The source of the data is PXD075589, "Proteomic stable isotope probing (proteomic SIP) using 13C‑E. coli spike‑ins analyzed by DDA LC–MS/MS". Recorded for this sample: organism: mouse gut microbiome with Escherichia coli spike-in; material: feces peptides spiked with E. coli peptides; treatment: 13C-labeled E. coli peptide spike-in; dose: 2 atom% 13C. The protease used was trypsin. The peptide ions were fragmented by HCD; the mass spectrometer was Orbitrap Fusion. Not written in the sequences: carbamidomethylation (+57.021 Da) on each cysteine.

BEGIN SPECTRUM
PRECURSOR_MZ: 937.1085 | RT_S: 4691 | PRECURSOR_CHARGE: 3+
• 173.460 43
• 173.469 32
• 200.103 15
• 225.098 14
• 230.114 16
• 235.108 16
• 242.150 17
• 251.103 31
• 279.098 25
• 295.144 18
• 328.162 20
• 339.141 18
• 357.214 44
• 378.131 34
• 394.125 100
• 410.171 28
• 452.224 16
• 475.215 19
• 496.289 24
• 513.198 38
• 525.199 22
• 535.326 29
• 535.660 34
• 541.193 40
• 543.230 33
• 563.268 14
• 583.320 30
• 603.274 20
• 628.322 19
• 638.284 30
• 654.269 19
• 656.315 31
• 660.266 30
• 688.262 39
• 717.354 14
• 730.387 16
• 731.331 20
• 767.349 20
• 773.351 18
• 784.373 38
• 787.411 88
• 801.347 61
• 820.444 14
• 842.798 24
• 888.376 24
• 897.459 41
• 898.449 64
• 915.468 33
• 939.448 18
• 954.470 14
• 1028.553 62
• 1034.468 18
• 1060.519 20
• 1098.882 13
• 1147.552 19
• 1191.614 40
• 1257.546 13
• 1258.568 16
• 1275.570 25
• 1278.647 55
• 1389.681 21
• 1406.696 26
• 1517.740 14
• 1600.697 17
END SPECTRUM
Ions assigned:
  496.289 y4
  583.320 y5
  730.387 y6
  787.411 y7
  915.468 y8
  1028.553 y9
  1191.614 y10
  1278.647 y11
  1406.696 y12
  279.098 b2
  394.125 b3
  541.193 b4
  688.262 b5
  801.347 b6
  888.376 b7
  897.459 y8-H2O
  898.449 y8-NH3
  1389.681 y12-NH3
  1517.740 y13-NH3
  1257.546 b11-H2O
  1600.697 b14-H2O
  251.103 a2
  513.198 a4
  660.266 a5
  773.351 a6
  200.103 internal QA
  225.098 internal SH
  230.114 internal TQ
  235.108 internal FS
  242.150 internal LQ
  295.144 internal FF
  328.162 internal QAQ
  339.141 internal SHN
  378.131 internal DDF
  410.171 internal DFF
  452.224 internal SHNI
  525.199 internal DDFF
Likeliest peptide: YDDFFLSSTQAQQSYLQGFSHNIL
Posterior probability: 0.99
Other contenders: none found
Monoisotopic mass: 2808.3031 Da | Matched intensity: 65% | Bond coverage: 15 of 23 | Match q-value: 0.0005 | Residues the ladder does not order: Y1-D2, S8-Q12, H21-L24